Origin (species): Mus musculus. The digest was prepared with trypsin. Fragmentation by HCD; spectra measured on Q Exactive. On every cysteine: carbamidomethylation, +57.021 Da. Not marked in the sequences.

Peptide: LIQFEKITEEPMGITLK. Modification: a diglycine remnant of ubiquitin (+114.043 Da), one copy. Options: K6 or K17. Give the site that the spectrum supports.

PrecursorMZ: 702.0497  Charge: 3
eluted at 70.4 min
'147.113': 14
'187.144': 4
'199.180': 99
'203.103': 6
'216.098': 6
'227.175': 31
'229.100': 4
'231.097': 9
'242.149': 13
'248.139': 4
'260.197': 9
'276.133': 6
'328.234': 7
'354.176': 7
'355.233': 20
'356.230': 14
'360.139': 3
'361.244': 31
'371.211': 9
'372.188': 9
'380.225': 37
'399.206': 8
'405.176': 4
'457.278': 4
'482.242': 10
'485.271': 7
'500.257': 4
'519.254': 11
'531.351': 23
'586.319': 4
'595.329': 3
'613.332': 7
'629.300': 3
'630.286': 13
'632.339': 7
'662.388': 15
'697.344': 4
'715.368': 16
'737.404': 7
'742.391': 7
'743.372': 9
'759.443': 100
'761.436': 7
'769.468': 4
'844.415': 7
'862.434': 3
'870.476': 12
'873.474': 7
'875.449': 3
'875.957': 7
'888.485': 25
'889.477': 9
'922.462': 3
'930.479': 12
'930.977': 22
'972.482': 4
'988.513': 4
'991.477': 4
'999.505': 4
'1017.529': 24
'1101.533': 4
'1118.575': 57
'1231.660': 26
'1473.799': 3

The fragment evidence, y3 at 361.244, y8 at 888.485 and y10 at 1118.575, agrees with K6 but not with K17. Site = K6; peptide = LIQFEK[GG]ITEEPMGITLK.

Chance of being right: 99%
Peak assignments: {"y1": 147.113, "a2": 199.180, "int TE-CO": 203.103, "b2": 227.175, "int PM": 229.100, "int TE": 231.097, "int IQ": 242.149, "int QF-CO": 248.139, "y2": 260.197, "int QF": 276.133, "int K[GG]I-CO": 328.234, "int EK[GG]-H2O": 354.176, "b3": 355.233, "int K[GG]I": 356.230, "int TEE": 360.139, "y3": 361.244, "int EK[GG]": 372.188, "y7^2+": 380.225, "int PMGI": 399.206, "int QFE": 405.176, "int K[GG]IT": 457.278, "b4-NH3": 485.271, "y9-H2O^2+": 500.257, "int FEK[GG]": 519.254, "y5": 531.351, "int EK[GG]IT": 586.319, "b5-H2O": 613.332, "int FEK[GG]I": 632.339, "y6": 662.388, "y12^2+": 737.404, "y7": 759.443, "y8-H2O": 870.476, "b6": 873.474, "y14^2+": 875.449, "y14^2+ 13C": 875.957, "y8": 888.485, "y15-H2O^2+": 930.479, "y15-NH3^2+": 930.977, "y9": 1017.529, "y10": 1118.575, "y11": 1231.660, "y12": 1473.799}